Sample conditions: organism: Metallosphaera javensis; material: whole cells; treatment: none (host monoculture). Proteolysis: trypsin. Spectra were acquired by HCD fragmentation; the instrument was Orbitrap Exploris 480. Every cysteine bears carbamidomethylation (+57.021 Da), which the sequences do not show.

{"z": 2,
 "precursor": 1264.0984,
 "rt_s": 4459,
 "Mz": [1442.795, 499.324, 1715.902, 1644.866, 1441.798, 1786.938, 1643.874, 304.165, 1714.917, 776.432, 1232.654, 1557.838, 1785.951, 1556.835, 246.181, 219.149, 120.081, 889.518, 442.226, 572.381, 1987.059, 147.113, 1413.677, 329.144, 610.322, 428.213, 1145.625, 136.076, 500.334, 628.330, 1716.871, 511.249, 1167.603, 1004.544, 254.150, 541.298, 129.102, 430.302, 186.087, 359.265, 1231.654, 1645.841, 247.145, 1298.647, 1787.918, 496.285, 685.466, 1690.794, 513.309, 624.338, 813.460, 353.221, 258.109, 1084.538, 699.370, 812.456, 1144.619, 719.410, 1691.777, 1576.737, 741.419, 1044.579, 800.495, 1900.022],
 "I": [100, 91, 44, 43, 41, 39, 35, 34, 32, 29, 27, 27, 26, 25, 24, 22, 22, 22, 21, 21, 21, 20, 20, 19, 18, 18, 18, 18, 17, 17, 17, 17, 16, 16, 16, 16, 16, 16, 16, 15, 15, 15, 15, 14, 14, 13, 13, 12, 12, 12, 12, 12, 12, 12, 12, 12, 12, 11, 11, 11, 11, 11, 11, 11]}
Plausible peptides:
1. FVGLGYAENYDMYDLGGYPGVVK (0.99)
PTMs: none
Chemical formula: C118H167N25O35S
Theoretical neutral mass: 2526.1777 Da
Precursor mass error: +1.8 ppm
Bonds covered: 14 of 22
Precursor neutral mass: 2526.182 Da
Stretches of unproven order: F1-V2, L4-E8, G17-Y18, P19-V21
Peak assignments:
  120.081 F immonium
  129.102 y1-H2O
  136.076 Y immonium
  147.113 y1
  219.149 a2
  246.181 y2
  247.145 b2
  254.150 int. PGV
  304.165 b3
  353.221 int. PGVV
  499.324 y5
  719.410 y7
  776.432 y8
  889.518 y9
  1004.544 y10
  1167.603 y11
  1298.647 y12
  1413.677 y13
  1576.737 y14
  1690.794 y15
Apparently also in the isolation window: LAGAEVSLAASNPLSTQDDIAAALVK/2 at m/z 1263.17, with y3 359.265, y4 430.302, b6 541.298, y6 572.381, b7 628.330, y7 685.466, b8 741.419, b9 812.456, y11 1144.619, y12 1231.654, y14 1441.798